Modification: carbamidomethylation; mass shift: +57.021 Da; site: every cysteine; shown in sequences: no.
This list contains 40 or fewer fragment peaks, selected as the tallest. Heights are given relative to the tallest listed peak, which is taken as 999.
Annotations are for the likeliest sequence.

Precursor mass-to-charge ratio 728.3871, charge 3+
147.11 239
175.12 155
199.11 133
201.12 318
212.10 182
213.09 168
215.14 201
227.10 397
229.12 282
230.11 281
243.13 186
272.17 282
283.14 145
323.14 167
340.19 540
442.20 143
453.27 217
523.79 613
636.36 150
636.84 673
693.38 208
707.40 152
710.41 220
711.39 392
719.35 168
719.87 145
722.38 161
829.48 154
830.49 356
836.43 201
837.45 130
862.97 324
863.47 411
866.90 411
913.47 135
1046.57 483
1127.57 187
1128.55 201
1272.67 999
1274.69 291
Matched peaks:
ion	m/z
y1 +R	175.12
y2 +P	272.17
y5 +HVQ	636.36
y6 +A	707.40
y7 +E	836.43
y9 +PL	1046.57
y9^2	523.79
y11 +PE	1272.67
y11^2	636.84
y12^2 +L	693.38
y15^2 +PEL	862.97
b2 +QT	230.11
b2-H2O	212.10
b2-NH3	213.09
b4-NH3	442.20
prec-H2O^3	722.38
TP internal	199.11
EL-CO internal	215.14
PE internal	227.10
EL internal	243.13
PEL internal	340.19
PELL internal	453.27
y15^2 iso1	863.47
Candidate: QTQTPELLPEPLEAHVQPR (confidence 99%)
PTMs: none | Theoretical neutral mass: 2182.1382 Da | Precursor mass error: +0.6 ppm | Cleavages seen: 10 of 18 | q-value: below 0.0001 | Protein match: CDKN1A interacting zinc finger protein 1 (CIZ1, A0AAA9RYD6) | Position in protein: 286-304 | Neutral mass: 2182.139 Da | Residues the ladder does not order: Q1-T2, Q3-T4, P5-L7, P9-E10, P11-L12, H15-Q17

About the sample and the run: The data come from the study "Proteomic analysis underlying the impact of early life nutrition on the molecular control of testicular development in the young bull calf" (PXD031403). Material from Bos taurus was analysed. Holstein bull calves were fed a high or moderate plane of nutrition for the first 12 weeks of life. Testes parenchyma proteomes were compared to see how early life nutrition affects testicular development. Conditions of this sample: material: testes parenchyma. enzyme=trypsin. Spectra were acquired by HCD fragmentation; the instrument was Q Exactive.